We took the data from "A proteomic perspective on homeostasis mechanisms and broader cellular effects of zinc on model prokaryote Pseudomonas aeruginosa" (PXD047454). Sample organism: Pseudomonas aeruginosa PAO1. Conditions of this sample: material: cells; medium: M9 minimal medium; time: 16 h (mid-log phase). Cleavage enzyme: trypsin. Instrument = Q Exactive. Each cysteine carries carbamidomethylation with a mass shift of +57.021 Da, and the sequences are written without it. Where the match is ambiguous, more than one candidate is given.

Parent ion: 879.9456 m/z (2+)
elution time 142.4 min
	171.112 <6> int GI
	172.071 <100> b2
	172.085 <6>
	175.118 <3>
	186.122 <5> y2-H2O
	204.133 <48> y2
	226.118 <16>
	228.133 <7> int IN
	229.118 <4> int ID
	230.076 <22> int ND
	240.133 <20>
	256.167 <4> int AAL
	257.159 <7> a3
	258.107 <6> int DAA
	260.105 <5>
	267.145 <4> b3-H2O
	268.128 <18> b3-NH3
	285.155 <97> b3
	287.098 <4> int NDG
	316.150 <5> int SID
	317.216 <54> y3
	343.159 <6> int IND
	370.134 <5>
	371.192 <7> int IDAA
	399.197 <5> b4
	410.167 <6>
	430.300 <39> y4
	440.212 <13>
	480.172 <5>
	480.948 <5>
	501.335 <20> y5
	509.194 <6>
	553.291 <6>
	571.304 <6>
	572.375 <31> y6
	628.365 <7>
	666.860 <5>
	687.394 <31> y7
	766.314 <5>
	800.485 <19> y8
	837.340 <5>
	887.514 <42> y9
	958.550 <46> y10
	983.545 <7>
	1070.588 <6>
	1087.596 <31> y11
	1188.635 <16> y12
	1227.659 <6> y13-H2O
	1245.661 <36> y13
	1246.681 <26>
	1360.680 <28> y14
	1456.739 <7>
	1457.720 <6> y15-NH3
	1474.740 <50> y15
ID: NGINDGTEASIDAALLGK 99%
Precursor mass error: -1.7 ppm | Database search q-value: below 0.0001 | From protein: Adenosylhomocysteinase (ahcY, Q9I685) | Precursor neutral mass: 1757.877 Da | Order taken from the database: N1-G2, G17-K18